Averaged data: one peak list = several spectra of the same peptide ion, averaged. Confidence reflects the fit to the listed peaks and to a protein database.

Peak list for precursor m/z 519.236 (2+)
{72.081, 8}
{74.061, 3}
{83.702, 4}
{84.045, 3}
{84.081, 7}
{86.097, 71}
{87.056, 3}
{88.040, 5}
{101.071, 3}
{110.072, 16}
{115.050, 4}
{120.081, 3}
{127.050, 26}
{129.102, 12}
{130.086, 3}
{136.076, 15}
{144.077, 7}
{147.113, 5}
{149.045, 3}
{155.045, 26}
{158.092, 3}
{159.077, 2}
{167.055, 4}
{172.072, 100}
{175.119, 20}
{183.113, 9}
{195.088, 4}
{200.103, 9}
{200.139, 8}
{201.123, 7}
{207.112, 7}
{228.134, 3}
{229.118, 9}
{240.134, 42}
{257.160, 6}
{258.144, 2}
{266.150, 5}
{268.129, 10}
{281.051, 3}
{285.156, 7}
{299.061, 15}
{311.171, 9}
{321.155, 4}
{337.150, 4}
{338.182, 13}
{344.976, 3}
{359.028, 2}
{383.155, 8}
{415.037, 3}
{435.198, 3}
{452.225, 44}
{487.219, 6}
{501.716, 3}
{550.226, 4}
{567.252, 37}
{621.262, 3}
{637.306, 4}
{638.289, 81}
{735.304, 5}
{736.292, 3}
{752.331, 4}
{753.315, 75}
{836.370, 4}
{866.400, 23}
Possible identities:
#1 GNLDAN(+0.98)NYR (95%)
Modified residues: deamidation on N6 | Molecular formula: C42H64N14O17 | Calculated mass: 1036.4574 Da | From protein: 5-methyltetrahydropteroyltriglutamate--homocysteine methyltransferase (metE, P25665) | Protein positions: 450-458
Labelled peaks:
172.07 b2
638.29 y5
753.32 y6
86.10 imm(L/I)
452.23 y3
567.25 y4
155.05 b2-NH3
866.40 y7
175.12 y1
136.08 imm(Y)
338.18 y2
268.13 b3-NH3
229.12 int(LD)
200.14 int(NL-CO)
383.16 b4-NH3
285.16 b3
201.12 int(LD-CO)
144.08 a2
257.16 a3
735.30 y6-H2O
88.04 imm(D)
321.16 y2-NH3
550.23 y4-NH3
435.20 y3-NH3
87.06 imm(N)
228.13 int(NL)
736.29 y6-NH3
621.26 y5-NH3
158.09 y1-NH3

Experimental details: Biological source: Escherichia coli. Tandem mass spectra were obtained by HCD.